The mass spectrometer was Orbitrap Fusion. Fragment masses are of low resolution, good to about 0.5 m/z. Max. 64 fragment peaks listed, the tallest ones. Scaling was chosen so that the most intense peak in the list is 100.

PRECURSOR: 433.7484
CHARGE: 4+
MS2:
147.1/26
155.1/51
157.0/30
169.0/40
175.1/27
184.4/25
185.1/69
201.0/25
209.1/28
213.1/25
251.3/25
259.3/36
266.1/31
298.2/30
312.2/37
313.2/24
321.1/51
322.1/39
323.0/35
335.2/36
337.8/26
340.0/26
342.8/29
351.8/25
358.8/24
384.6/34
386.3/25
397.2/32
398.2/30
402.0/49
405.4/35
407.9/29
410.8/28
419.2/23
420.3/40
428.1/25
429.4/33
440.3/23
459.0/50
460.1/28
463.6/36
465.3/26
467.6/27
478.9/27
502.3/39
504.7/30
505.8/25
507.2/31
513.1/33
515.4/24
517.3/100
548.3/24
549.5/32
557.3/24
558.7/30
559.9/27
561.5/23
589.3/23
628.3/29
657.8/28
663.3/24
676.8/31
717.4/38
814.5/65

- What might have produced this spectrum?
  GTALHSSQK(+8)PAEPVK(+8)R(+10) (high)

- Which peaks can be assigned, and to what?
  517.3 is y4; 185.1 is y1; 814.5 is y7; 321.1 is y2; 420.3 is y3; 717.4 is y6; 429.4 is prec-H2O 4+; 407.9 is y7 2+

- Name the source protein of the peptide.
  Serine/threonine-protein kinase 25 (STK25, O00506), residues 336 to 351.

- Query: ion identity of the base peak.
  m/z 517.3 corresponds to y4, i.e. the last 4 residues (PVKR), charge 1+.

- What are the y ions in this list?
  y1, y2, y3, y4, y6 and y7.